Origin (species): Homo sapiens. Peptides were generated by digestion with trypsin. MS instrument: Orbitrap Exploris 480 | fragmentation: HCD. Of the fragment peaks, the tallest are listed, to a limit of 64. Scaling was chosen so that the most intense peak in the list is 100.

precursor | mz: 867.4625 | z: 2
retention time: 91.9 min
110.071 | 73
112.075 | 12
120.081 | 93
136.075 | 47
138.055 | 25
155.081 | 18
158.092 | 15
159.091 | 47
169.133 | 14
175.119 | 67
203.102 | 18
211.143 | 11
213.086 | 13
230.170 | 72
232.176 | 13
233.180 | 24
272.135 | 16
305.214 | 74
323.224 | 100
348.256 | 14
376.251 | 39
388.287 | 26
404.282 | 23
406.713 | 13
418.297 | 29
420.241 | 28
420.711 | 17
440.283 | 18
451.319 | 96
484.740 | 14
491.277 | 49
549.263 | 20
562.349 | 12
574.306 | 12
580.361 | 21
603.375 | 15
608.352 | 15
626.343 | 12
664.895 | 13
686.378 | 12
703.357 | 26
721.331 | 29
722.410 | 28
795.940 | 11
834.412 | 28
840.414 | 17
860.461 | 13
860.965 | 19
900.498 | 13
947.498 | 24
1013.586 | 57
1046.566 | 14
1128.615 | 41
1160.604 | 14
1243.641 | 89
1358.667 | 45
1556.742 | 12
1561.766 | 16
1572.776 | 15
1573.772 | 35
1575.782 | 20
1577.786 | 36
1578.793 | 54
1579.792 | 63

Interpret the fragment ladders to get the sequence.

Taking the precursor at m/z 867.4625 with its charge of 2+, we get a neutral mass of 1732.910 Da.

We read the y series from the C-terminus, starting from water plus a proton (19.018):
y1 175.119: +156.101 = R
y? 574.306: +399.187 = a stretch of undetermined residues
y? 900.498: +326.192 = a stretch of undetermined residues
y? 1013.586: +113.088 = L/I
y? 1128.615: +115.029 = D
y? 1243.641: +115.026 = D
y? 1358.667: +115.026 = maybe D
Interval from the last y ion to the full peptide (MH+): 375.25 = A with the terminal +304.21

b ladder from the N-terminus, baseline proton = 1.007:
b1 376.251: +375.244 = A with the terminal +304.21
b2 491.277: +115.026 = maybe D
b4 721.331: +230.054 = maybe D + D
b5 834.412: +113.081 = L/I
b6 947.498: +113.086 = L/I
b7 1046.566: +99.068 = V
b8 1160.604: +114.038 = N

These singly charged ions give only part of the sequence: (tmtpro)-A[115.026 Da]DDLLVN[399.187 Da]R. L stands for leucine or isoleucine, which have the same mass.

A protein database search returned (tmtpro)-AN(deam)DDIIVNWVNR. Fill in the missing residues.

Gap 115.026 -> N(deam) (115.027)
Gap 399.187 -> WVN (399.191)
Calculated mass 1732.907 Da; observed 1732.910 Da.

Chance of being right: 0.99
Assignments:
158.09 → y1-NH3
159.09 → imm. W
175.12 → y1
272.14 → y2-NH3
305.21 → cleaved tag
348.26 → a1
376.25 → b1
440.28 → internal-IIVN
491.28 → b2
574.31 → y4
721.33 → b4
834.41 → b5
900.50 → y7
947.50 → b6
1013.59 → y8
1046.57 → b7
1128.62 → y9
1160.60 → b8
1243.64 → y10
1358.67 → y11